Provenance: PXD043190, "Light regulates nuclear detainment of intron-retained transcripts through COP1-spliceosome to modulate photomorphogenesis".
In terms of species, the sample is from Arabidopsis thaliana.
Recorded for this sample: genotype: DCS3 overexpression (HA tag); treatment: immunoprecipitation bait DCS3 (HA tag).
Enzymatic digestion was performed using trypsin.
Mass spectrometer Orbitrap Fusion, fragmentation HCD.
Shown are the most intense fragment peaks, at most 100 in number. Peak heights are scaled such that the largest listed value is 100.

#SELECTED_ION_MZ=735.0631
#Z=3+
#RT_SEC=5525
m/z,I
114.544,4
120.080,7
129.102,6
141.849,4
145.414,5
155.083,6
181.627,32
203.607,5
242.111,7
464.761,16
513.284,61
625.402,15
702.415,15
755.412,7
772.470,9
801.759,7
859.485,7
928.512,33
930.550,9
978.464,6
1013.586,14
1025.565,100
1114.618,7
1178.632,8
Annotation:
- 702.415: y6
- 928.512: y8
- 464.761: y8^2+
- 1025.565: y9
- 513.284: y9^2+
- 625.402: b6
- 772.470: b7
- 930.550: b9
- 1178.632: b11
- 1013.586: b10-18
- 120.080: imm(F)
Peptide call: KIQVGVFSATM(ox)PPEALEITR
Conf.: probable
Competing matches: -
Chemical formula: C98H163N25O30S; Backbone bonds with an ion: 6 of 19; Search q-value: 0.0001; Observed mass: 2202.167 Da; Order taken from the database: K1-V6, S8-A9, T10-M11, P13-E14, A15-R20